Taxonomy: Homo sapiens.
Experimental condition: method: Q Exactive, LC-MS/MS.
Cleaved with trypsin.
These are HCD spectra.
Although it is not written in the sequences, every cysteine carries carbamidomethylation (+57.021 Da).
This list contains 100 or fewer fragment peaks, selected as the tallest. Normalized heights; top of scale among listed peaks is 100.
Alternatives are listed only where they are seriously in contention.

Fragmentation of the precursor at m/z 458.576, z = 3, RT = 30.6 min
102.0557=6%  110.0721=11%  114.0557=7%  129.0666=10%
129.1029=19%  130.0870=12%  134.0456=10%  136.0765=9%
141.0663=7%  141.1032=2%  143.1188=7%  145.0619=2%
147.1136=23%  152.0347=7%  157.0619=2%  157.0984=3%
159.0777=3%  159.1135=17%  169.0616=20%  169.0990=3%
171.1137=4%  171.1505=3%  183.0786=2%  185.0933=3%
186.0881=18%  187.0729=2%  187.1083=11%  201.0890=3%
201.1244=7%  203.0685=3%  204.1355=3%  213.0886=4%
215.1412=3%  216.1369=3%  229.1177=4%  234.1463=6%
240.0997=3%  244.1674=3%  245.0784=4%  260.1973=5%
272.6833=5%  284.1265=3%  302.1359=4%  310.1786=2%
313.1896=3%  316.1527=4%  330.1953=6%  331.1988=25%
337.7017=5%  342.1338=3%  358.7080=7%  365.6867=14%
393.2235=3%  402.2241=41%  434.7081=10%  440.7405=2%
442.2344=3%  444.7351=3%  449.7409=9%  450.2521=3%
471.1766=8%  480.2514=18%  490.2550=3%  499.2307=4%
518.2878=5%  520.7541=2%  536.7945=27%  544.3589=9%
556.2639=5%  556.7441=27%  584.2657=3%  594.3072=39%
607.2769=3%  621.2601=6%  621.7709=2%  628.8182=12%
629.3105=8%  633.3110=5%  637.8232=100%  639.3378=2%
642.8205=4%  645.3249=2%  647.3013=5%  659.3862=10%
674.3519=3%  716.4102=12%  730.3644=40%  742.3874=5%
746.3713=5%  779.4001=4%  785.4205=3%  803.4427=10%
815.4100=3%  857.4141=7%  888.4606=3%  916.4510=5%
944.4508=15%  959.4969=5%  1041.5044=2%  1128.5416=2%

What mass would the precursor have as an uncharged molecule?
M = (m/z − 1.00728) × 3 = 1372.706 Da.

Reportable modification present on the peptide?
No, none.

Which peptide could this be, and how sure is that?
VSDLASRGQEPSK, near certain

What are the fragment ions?
y1+ 147.11
y2+ 234.15
y3+ 331.20
y6+ 645.32
y8+ 888.46
y8++ 444.74
y9+ 959.50
y9++ 480.25
y10++ 536.79
y11++ 594.31
y12++ 637.82
b2+ 187.11
b3+ 302.14
y1-H2O+ 129.10
y1-NH3+ 130.09
y2-H2O+ 216.14
y3-H2O+ 313.19
y3-H2O++ 157.10
y4-H2O+ 442.23
y12-H2O++ 628.82
y12-NH3++ 629.31
b2-H2O+ 169.10
b3-H2O+ 284.13
a2+ 159.11
internal SDL 316.15
immonium E 102.06

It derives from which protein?
Nucleosome-remodeling factor subunit BPTF (BPTF, Q12830), residues 1319 to 1331.

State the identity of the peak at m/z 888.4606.
The identity of the m/z 888.4606 peak is y8+: the last 8 residues (SRGQEPSK), charge 1+.

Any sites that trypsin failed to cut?
Yes, 1; the enzyme did not cut after R7.